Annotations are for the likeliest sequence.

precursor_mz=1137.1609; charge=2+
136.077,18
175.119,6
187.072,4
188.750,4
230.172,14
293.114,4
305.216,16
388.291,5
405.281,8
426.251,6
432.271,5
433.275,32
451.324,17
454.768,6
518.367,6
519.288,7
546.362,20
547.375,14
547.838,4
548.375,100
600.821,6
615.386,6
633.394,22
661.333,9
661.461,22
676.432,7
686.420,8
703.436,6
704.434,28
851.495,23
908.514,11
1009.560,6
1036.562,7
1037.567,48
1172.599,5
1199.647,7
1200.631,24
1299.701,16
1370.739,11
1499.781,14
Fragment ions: 136.077: immonium Y, 187.072: GE internal, 293.114: EY internal, 305.216: cleaved tag, 405.281: a1, 433.275: b1, 451.324: y1, 518.367: a2, 546.362: b2, 548.375: y2, 615.386: b3-18, 633.394: b3, 661.461: y3, 676.432: a4, 686.420: b4-18, 704.434: b4, 851.495: b5, 908.514: b6, 1037.567: b7, 1200.631: b8, 1299.701: b9, 1370.739: b10, 1499.781: b11
Match: (tmtpro)-QLSAFGEYVAEILPK(tmtpro) - 0.99
Mods: a TMTpro tag on the N-terminus and a TMTpro tag on K15
Matched intensity: 80%
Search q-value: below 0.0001
Protein: NADH dehydrogenase [ubiquinone] iron-sulfur protein 3, mitochondrial (Ndufs3, Q9DCT2)
Neutral mass: 2272.307 Da
Order not fixed by the main ion series: none

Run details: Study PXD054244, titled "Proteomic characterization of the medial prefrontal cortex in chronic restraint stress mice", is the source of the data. Species sampled: Mus musculus. Experimental condition: material: medial prefrontal cortex. Peptides were produced with trypsin as the protease. These spectra were measured on Orbitrap Fusion Lumos.